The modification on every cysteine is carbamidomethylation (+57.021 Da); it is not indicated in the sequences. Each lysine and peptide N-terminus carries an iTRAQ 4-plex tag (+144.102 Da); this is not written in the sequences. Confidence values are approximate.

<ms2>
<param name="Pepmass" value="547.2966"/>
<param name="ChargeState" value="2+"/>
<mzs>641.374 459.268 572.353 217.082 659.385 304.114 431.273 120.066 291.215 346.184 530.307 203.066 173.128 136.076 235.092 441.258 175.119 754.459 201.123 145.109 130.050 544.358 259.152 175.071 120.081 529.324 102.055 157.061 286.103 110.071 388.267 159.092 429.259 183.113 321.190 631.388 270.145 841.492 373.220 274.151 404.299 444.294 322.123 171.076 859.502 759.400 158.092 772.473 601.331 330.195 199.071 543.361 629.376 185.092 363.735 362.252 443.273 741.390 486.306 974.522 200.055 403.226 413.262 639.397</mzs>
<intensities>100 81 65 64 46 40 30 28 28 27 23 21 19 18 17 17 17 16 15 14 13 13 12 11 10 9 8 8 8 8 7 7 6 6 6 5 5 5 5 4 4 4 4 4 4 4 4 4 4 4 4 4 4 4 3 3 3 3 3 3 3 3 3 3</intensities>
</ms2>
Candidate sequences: {"NSLLSLSDT": "near certain"}
Modified residues: only the fixed ones
Molecular formula: C43[13C]3H80N11[15N]O18
Calculated mass: 1092.5785 Da
Error: +0.2 ppm
Cleavages seen: 8 of 8
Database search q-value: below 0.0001
Fragment assignments:
b5-H2O 641.374
b3 459.268
b4 572.353
y2-H2O 217.082
b5 659.385
y3-H2O 304.114
a3 431.273
y1 120.066
b2 346.184
int SD 203.066
int SL-CO 173.128
y2 235.092
b3-H2O 441.258
b6-H2O 754.459
int SL 201.123
tag ion 145.109
a4 544.358
b1 259.152
int SD-CO 175.071
y1-H2O 102.055
int SL-H2O 183.113
a5 631.388
b7-H2O 841.492
y3 322.123
b7 859.502
b6 772.473
b8 974.522

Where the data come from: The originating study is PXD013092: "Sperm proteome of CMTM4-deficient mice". Organism(s): Mus musculus. Recorded for this sample: material: sperm; itraq mix: Cmtm4 knockout and wild type. The proteins underwent trypsin digestion. MS/MS acquired on Q Exactive.